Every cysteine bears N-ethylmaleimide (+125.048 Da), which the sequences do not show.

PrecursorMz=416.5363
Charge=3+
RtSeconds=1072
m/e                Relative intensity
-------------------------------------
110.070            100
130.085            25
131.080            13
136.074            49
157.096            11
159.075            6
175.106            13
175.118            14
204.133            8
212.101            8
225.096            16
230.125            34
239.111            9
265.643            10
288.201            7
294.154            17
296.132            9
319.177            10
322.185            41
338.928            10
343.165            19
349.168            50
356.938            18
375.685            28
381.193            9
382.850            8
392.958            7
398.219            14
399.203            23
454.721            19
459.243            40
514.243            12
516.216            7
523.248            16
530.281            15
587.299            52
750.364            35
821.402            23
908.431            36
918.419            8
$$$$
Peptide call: TTHSAYGAHFR
P(correct): 0.99
Mods: none | Formula: C55H78N18O16 | Matched intensity: 78% | Precursor neutral mass: 1246.587 Da | Order not shown by the fragments: none
Peak assignments: 110.070 H immonium, 587.299 y5, 349.168 y9³⁺, 136.074 Y immonium, 322.185 y2, 459.243 y3, 908.431 y8, 750.364 y6, 230.125 y3²⁺, 375.685 y6²⁺, 821.402 y7, 454.721 y8²⁺, 294.154 y5²⁺, 523.248 y9²⁺, 225.096 internal HS, 530.281 y4, 175.118 y1, 175.106 a2, 131.080 internal SA-CO, 514.243 y9-H2O²⁺, 265.643 y4²⁺, 239.111 internal TH, 296.132 internal HSA, 382.850 y10³⁺, 159.075 internal SA

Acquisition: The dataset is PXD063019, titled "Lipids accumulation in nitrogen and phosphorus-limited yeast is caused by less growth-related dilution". Species listed for the study: Yarrowia lipolytica and Rhodotorula toruloides. Sample details: strain: IFO0880; material: cells; method: label-free data-dependent acquisition, Orbitrap Fusion Lumos. Enzyme: trypsin. The fragments were produced by HCD.